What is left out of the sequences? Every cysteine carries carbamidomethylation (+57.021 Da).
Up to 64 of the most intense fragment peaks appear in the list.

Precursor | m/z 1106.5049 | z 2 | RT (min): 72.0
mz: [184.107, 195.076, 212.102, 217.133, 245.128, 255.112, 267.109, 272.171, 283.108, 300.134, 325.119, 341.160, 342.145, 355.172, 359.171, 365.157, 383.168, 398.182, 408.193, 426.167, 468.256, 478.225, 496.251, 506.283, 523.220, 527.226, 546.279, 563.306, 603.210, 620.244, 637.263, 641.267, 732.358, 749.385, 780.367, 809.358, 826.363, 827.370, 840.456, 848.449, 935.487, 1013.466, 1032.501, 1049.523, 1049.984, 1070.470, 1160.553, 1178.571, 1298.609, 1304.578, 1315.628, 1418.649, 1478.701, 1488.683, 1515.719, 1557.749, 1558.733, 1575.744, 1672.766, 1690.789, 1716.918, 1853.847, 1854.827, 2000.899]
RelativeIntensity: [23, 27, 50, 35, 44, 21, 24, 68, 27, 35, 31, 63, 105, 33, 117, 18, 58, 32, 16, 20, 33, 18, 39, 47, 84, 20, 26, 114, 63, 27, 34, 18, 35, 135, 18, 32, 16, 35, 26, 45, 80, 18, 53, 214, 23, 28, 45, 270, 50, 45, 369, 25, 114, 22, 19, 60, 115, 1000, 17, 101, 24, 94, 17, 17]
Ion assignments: 184.107 a2; 195.076 b2-NH3; 212.102 b2; 217.133 internal-PF-CO; 245.128 internal-PF; 267.109 internal-HE; 272.171 y2; 341.160 b3-H2O; 342.145 b3-NH3; 359.171 b3; 398.182 internal-PYH; 408.193 internal-PFY; 426.167 internal-FYD; 506.283 y4; 523.220 internal-PFYD; 527.226 internal-PYHE; 546.279 y5-NH3; 563.306 y5; 620.244 b5-NH3; 637.263 b5; 641.267 internal-PYHEN; 732.358 y6-NH3; 749.385 y6; 848.449 y7; 935.487 y8; 1032.501 y9-NH3; 1049.523 y9; 1160.553 y10-H2O; 1178.571 y10; 1298.609 y11-NH3; 1315.628 y11; 1478.701 y12; 1557.749 y13-H2O; 1558.733 y13-NH3; 1575.744 y13; 1672.766 y14-H2O; 1690.789 y14; 1853.847 y15; 2000.899 y16
Putative peptide: NPFYDPYHENSVWGPHPR - 99%
Modified residues: none
Chemical formula: C103H134N28O28
Theoretical neutral mass: 2210.9922 Da
Error: +1.4 ppm
Explained intensity: 84%
Protein match: Isopropylmalate dehydrogenase-like domain-containing protein (g.25621, A0A1B6FY74)
Order not shown by the fragments: N1-P2, P15-H16, P17-R18

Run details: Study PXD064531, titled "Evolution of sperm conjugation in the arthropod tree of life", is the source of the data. Conditions of this sample: organism: Cuerna striata; material: spermatostyles (pooled from several males); extract: SDS-PAGE gel slice, in-gel tryptic digest; fraction: gel slice 3. Proteins were subjected to digestion with trypsin. The instrument in this experiment was Orbitrap Fusion Lumos.